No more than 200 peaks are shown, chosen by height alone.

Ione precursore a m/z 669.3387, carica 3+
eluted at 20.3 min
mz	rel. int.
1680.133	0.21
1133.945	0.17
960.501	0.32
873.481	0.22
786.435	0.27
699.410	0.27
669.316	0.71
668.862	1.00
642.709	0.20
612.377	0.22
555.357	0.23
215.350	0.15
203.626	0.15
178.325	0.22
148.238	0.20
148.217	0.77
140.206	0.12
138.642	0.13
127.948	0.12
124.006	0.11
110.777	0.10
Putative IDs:
- KPTSASTGTAGSSSSSGPPITK (0.90)
Mods: none | Elemental formula: C82H140N24O34 | Theoretical neutral mass: 2004.9964 Da | Mass error: -1.0 ppm | Cleavages seen: 6 of 21 | Source protein: Enzyme activator (FGENESH: predicted gene_10.77, A0A0K3CIA8) | Protein positions: 505-526 | Species: Rhodotorula toruloides
Marked peaks: 555.357 y5; 612.377 y6 +G; 699.410 y7 +S; 786.435 y8 +S; 873.481 y9 +S; 960.501 y10 +S

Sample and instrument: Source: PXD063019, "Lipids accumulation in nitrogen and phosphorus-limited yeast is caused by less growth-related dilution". Species listed for the study: Yarrowia lipolytica and Rhodotorula toruloides. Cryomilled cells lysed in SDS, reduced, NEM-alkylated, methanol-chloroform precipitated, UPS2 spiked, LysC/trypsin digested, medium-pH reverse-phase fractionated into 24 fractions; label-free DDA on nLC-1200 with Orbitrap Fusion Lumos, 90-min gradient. Experimental condition: strain: IFO0880; material: cells; method: label-free data-dependent acquisition, Orbitrap Fusion Lumos. Peptides were produced with trypsin as the protease. Fragmentation method: HCD.